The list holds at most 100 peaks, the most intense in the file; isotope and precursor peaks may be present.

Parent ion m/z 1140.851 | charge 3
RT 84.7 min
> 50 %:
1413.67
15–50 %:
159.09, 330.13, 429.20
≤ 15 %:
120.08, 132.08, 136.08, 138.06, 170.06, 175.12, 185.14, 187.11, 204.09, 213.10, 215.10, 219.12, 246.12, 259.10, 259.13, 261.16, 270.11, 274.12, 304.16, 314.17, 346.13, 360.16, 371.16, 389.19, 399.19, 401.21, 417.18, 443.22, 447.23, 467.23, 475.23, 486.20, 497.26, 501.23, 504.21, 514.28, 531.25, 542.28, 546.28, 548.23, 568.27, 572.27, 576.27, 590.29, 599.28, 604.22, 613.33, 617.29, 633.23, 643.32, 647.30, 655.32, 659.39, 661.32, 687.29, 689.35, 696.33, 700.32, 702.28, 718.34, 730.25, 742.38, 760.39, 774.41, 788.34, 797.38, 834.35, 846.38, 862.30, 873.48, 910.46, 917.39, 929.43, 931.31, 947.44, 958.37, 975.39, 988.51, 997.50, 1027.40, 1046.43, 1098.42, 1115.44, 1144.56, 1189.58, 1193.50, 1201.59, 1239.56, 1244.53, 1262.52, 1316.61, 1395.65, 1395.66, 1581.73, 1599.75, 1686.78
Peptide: DVDVIFALDNSADTEESWPN(deam)GFSLTQTYER - 0.99
Theoretical neutral mass: 3419.5317 Da; Explained intensity: 81%; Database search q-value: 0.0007
Fragment matches:
120.08  imm. F
136.08  imm. Y
159.09  imm. W
175.12  y1
187.11  a2
215.10  b2
246.12  int. SW-CO
270.11  int. PN(deam)G
274.12  int. SW
304.16  y2
314.17  int. VDV
330.13  b3
346.13  int. DTE
401.21  a4
429.20  b4
447.23  y7-NH3 2+
467.23  y3
486.20  int. SWPN(deam)
504.21  int. PN(deam)GFS
542.28  b5
568.27  y4
617.29  int. PN(deam)GFSL
689.35  b6
696.33  y5
742.38  b7-H2O
760.39  b7
797.38  y6
873.48  b8
910.46  y7
988.51  b9
997.50  y8
1144.56  y9
1189.58  b11
1201.59  y10
1316.61  y11
1395.65  y12-H2O
1413.67  y12
1581.73  y13-H2O
1599.75  y13
1686.78  y14

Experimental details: Proteolytic enzyme: trypsin.